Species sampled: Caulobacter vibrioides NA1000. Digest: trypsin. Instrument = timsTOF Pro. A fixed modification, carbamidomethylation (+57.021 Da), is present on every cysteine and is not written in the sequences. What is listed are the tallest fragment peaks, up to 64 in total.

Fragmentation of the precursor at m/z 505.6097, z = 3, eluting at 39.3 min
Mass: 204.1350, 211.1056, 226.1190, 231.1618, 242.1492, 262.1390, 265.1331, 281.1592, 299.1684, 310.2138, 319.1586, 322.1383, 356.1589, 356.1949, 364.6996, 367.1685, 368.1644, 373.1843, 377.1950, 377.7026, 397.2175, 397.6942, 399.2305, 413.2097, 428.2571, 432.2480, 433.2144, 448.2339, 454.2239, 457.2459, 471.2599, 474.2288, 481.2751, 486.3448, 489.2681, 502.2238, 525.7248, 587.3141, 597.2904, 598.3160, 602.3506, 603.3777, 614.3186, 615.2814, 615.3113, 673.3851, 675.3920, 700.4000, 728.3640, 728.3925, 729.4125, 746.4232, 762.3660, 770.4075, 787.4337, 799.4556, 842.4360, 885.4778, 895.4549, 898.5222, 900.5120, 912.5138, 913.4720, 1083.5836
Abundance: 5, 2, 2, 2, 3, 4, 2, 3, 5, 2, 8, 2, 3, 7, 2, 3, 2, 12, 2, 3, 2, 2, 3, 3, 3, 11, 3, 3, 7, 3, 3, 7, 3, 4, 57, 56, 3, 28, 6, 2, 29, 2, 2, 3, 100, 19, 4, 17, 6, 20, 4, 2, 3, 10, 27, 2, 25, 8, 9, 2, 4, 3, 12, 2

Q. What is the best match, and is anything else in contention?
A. RTDELLNALGLGDK
ID confidence: 0.99

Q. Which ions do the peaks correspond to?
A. 242.1492 ALG internal, 262.1390 y2, 299.1684 LNA internal, 319.1586 y3, 356.1589 b3-NH3, 356.1949 NALG internal, 364.6996 b6++, 373.1843 b3, 413.2097 b7-NH3++, 432.2480 y4, 448.2339 b8-H2O++, 457.2459 b8++, 471.2599 y5-H2O, 474.2288 a4, 489.2681 y5, 502.2238 b4, 587.3141 a5, 597.2904 b5-H2O, 602.3506 y6, 615.3113 b5, 673.3851 y7, 700.4000 a6, 728.3925 b6, 770.4075 y8-NH3, 787.4337 y8, 842.4360 b7, 885.4778 a8, 895.4549 b8-H2O, 900.5120 y9, 913.4720 b8, 1083.5836 b10

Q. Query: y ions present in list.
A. y2, y3, y4, y5, y6, y7, y8 and y9.